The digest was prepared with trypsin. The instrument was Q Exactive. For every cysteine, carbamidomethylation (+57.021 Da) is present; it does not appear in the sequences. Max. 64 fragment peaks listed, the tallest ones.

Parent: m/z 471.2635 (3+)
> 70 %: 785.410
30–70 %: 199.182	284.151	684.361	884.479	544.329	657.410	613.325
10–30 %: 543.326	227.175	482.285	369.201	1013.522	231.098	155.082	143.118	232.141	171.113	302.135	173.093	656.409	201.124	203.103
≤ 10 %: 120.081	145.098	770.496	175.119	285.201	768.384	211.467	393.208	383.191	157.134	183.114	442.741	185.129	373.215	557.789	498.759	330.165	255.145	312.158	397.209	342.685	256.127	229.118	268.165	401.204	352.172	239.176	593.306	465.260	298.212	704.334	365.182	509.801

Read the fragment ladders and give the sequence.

The precursor, m/z 471.2635 with charge state 3+, has neutral mass 1410.769 Da.

y series (read from the C-terminus; start 19.018, water plus a proton):
y1 175.119: +156.101 = R
y2 232.141: +57.022 = G
y3 369.201: +137.060 = H
y4 482.285: +113.084 = L/I
y5 613.325: +131.040 = M
y6 684.361: +71.036 = A
y7 785.410: +101.049 = T
y8 884.479: +99.069 = V
y9 1013.522: +129.043 = E
Remainder from the last y ion to MH+: 398.25 = a gap of unknown composition

With a proton (1.007) as the starting point, the b ladder from the N-terminus reads:
b2 227.175: +226.168 = perhaps L/I + L/I
b3 298.212: +71.037 = A

Across the two ladders, b 298.212 to the complement of y 1013.522: 101.05 = T

These singly charged ions give only part of the sequence: (226.168 Da)ATEVTAMLHGR. Leu and Ile weigh the same, so both are written L.

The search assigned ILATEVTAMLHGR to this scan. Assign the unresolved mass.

The gap of 226.168 is IL, calculated 226.168.
Total: 1410.765 Da calculated, 1410.769 Da from the precursor.

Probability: 0.99
Annotated peaks: 145.098 is internal AT-28, 155.082 is internal AT-18, 157.134 is internal LA-28, 173.093 is internal AT, 175.119 is y1, 183.114 is internal VT-18, 185.129 is internal LA, 199.182 is a2, 201.124 is internal VT, 203.103 is internal TE-28, 227.175 is b2, 229.118 is internal EV, 231.098 is internal TE, 232.141 is y2, 298.212 is b3, 302.135 is internal ATE, 312.158 is internal TEV-18, 330.165 is internal TEV, 342.685 is y6(2+), 352.172 is y3-17, 369.201 is y3, 393.208 is y7(2+), 401.204 is internal ATEV, 442.741 is y8(2+), 465.260 is p-18(3+), 482.285 is y4, 557.789 is y10(2+), 593.306 is y11(2+), 613.325 is y5, 684.361 is y6, 768.384 is y7-17, 785.410 is y7, 884.479 is y8, 1013.522 is y9